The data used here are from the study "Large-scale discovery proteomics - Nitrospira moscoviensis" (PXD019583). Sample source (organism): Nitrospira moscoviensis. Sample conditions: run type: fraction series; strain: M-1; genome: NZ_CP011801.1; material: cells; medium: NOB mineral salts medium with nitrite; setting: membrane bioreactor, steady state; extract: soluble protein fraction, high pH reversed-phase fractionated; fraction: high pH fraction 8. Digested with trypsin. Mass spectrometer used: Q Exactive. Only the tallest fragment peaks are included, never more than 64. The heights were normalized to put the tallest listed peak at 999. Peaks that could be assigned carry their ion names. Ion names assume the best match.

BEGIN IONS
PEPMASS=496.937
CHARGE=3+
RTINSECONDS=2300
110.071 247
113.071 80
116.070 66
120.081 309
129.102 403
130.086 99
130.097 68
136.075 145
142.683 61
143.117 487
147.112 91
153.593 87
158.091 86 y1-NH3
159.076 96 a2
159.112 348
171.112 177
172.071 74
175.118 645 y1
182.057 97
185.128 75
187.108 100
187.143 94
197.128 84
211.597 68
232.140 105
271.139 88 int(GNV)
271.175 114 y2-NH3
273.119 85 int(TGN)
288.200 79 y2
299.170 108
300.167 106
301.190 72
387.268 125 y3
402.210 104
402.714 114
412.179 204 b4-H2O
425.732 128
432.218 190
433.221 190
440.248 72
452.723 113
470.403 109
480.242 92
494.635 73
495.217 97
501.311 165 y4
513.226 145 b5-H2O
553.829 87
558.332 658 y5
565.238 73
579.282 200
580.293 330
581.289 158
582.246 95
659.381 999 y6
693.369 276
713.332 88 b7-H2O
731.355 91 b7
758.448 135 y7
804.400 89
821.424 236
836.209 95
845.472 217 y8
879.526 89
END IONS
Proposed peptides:
* EGKDTISVTGNVLR: 99%
Mods: none
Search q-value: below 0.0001
Residues whose order the peaks leave open: E1-I6